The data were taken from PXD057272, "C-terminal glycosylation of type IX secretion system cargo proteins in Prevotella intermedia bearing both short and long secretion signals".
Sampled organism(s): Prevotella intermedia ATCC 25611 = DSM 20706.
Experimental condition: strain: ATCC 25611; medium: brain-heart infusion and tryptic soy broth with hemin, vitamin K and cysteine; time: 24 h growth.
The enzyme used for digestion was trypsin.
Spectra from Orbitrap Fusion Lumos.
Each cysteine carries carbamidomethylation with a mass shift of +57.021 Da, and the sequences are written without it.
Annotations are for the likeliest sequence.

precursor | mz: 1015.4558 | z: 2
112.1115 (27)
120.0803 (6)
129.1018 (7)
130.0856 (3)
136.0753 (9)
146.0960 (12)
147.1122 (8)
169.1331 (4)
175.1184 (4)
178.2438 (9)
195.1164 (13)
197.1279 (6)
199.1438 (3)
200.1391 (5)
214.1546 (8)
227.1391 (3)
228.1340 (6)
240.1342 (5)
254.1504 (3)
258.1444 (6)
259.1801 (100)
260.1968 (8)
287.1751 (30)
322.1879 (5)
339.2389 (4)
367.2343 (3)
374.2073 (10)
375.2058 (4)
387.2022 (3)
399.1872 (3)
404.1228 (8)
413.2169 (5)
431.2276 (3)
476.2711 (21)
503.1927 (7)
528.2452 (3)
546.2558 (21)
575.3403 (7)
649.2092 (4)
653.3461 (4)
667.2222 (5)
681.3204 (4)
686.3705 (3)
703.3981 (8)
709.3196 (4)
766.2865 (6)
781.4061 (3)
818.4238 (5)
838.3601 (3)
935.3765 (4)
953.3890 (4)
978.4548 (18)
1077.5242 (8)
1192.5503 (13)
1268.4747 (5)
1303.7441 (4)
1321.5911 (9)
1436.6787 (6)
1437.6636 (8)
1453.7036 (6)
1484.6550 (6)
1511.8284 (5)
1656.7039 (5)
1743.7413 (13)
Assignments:
147.11	y1
260.20	y2
476.27	y4
575.34	y5
703.40	y6
818.42	y7
978.45	y8
1077.52	y9
1192.55	y10
1321.59	y11
1484.66	y12
1656.70	y14
1743.74	y15
287.18	b2
374.21	b3
431.23	b4
546.26	b5
709.32	b6
838.36	b7
953.39	b8
129.10	y1-H2O
130.09	y1-NH3
686.37	y6-NH3
413.22	b4-H2O
528.25	b5-H2O
935.38	b8-H2O
146.10	a1
259.18	a2
681.32	a6
200.14	int(QV-CO)
228.13	int(QV)
240.13	int(LSG-H2O)
258.14	int(LSG)
404.12	int(CDQ)
503.19	int(VCDQ)
120.08	imm(F)
136.08	imm(Y)
Proposed peptides:
* (+26.02)-FLSGDYEDVCDQVSELK 75%